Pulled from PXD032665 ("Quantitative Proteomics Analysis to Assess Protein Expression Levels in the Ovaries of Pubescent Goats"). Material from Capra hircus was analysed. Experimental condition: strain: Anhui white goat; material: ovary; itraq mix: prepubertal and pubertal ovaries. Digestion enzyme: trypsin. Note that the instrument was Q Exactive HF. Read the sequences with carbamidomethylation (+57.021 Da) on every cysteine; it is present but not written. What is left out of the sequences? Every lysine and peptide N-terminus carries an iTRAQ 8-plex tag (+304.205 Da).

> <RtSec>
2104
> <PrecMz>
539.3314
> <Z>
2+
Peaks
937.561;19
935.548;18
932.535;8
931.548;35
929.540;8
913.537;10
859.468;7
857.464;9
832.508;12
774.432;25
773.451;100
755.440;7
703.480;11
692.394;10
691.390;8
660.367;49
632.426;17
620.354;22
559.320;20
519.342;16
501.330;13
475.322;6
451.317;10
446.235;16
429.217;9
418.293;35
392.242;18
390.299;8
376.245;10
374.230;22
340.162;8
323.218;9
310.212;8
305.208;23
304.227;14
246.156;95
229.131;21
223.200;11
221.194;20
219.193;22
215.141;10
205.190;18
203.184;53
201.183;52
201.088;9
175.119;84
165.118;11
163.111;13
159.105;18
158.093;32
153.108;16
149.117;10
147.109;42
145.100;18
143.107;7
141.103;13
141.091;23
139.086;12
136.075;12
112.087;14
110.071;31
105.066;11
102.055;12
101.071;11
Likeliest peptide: LTLAEAR (confidence 95%)
Elemental formula: C40[13C]7H84N13[15N]O14; Mass error: -1.3 ppm; Intensity explained: 34%; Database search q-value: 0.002; From protein: Hyaluronan and proteoglycan link protein 3 (HAPLN3, A0A452EZG9); Species: Capra hircus; Precursor neutral mass: 1076.648 Da; Residues the ladder does not order: A4-E5
Annotated peaks: immonium E 102.055; immonium R-NH3 112.087; y1-NH3 158.093; y1 175.119; y2-NH3 229.131; y2 246.156; a1 390.299; b1 418.293; y4 446.235; b2-H2O 501.330; b2 519.342; y5 559.320; b3 632.426; y6 660.367; b5 832.508